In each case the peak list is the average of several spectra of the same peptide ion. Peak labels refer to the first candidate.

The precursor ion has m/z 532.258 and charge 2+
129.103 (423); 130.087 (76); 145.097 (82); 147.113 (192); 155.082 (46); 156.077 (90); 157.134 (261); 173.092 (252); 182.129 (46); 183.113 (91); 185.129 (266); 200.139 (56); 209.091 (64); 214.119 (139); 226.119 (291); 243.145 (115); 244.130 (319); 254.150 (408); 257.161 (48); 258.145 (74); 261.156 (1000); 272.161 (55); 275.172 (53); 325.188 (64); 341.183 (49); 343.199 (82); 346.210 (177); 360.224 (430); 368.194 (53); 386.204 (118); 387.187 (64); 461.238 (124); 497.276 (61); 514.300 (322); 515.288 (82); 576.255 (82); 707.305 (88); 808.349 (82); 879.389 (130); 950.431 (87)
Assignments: 129.103 -> y1-H2O; 130.087 -> y1-NH3; 147.113 -> y1; 157.134 -> a2; 185.129 -> b2; 226.119 -> internal AAT-H2O; 244.130 -> internal AAT; 257.161 -> y2-H2O; 258.145 -> y2-NH3; 275.172 -> y2; 346.210 -> y3; 461.238 -> y4; 707.305 -> y6; 808.349 -> y7; 879.389 -> y8; 950.431 -> y9
Candidate peptides:
- IAATMDN(+0.98)AQK (very high, 99%)
Chemical formula: C43H74N12O17S | Matched intensity: 41%

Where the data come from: The origin of the sample is Escherichia coli. MS/MS fragmentation: HCD.